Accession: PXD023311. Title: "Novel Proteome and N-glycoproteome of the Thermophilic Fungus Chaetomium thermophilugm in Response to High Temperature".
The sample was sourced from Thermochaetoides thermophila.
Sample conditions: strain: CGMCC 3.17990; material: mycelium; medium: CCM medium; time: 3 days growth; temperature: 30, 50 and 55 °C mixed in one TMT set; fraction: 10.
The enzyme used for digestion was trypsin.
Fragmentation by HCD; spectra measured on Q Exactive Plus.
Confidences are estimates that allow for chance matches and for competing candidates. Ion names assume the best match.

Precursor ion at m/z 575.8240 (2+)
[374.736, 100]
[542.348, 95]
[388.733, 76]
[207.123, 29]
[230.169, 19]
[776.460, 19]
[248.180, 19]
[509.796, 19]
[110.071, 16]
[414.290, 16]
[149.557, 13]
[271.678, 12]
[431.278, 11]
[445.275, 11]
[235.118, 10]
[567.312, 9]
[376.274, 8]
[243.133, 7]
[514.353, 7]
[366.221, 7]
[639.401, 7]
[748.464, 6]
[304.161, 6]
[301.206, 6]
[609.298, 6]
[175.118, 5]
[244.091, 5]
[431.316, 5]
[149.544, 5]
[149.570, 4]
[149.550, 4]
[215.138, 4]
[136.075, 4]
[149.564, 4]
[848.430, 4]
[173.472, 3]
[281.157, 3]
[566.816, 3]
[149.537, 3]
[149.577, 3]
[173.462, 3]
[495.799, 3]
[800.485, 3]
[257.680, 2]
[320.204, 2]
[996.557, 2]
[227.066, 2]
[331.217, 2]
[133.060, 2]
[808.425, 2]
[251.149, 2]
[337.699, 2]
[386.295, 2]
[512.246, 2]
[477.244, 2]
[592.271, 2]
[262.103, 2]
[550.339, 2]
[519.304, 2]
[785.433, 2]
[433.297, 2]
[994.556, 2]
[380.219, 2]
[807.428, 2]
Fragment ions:
133.06: y1
262.10: y2
512.25: y4
609.30: y5
301.21: b1
414.29: b2
542.35: b3
639.40: b4
776.46: b5
388.73: b5 2+
445.28: b6 2+
509.80: b7 2+
244.09: y2-H2O
592.27: y5-NH3
380.22: b5-NH3 2+
386.30: a2
514.35: a3
748.46: a5
566.82: precursor-H2O 2+
567.31: precursor-NH3 2+
207.12: int. PH-CO
215.14: int. IE-CO
235.12: int. PH
243.13: int. IE
251.15: int. HI
477.24: int. PHIE
110.07: imm(H)
230.17: intact tag
ID: [TMT6plex]-ALQPHIEN
Match confidence: 0.99
Chemical formula: C48[13C]4H84N13[15N]O15 | Theoretical neutral mass: 1149.6345 Da | Mass error: -0.9 ppm | Explained intensity: 60% | Bonds covered: 7 of 7 | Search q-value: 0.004 | Protein's organism: Chaetomium thermophilum | Peptide ends: one end was not made by the enzyme